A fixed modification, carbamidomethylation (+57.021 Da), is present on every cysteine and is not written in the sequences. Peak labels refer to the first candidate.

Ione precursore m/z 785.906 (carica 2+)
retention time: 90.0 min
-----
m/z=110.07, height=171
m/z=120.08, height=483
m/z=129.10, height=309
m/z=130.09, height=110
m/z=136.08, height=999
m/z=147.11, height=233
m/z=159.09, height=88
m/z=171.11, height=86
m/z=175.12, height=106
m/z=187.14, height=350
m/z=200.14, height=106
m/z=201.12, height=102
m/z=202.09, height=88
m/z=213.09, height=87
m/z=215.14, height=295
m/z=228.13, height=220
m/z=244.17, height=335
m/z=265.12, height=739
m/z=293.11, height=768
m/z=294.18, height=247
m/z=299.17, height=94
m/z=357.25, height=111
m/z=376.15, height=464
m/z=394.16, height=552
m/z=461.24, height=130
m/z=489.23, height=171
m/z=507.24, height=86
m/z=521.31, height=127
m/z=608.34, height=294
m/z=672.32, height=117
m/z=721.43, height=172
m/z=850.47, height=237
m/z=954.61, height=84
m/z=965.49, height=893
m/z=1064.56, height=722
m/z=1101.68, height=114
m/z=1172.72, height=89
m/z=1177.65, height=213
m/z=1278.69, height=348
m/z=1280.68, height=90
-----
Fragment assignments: 147.11 [y1], 294.18 [y2], 521.31 [y4], 608.34 [y5], 721.43 [y6], 850.47 [y7], 965.49 [y8], 1064.56 [y9], 1177.65 [y10], 1278.69 [y11], 293.11 [b2], 394.16 [b3], 507.24 [b4], 129.10 [y1-H2O], 130.09 [y1-NH3], 376.15 [b3-H2O], 489.23 [b4-H2O], 265.12 [a2], 187.14 [int. TL-CO], 200.14 [int. NI-CO], 201.12 [int. LS], 215.14 [int. TL], 228.13 [int. NI], 120.08 [imm. F], 136.08 [imm. Y]
Leading candidate: YETLVDELSNIFK (confidence 0.99)
Monoisotopic mass: 1569.7926 Da | Explained intensity: 84% | Cleavages seen: 10 of 12 | Neutral mass: 1569.797 Da

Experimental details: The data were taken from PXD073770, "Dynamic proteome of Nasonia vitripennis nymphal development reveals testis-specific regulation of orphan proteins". The sample was prepared from Nasonia vitripennis. Proteolysis was carried out with trypsin. Run on Q Exactive HF.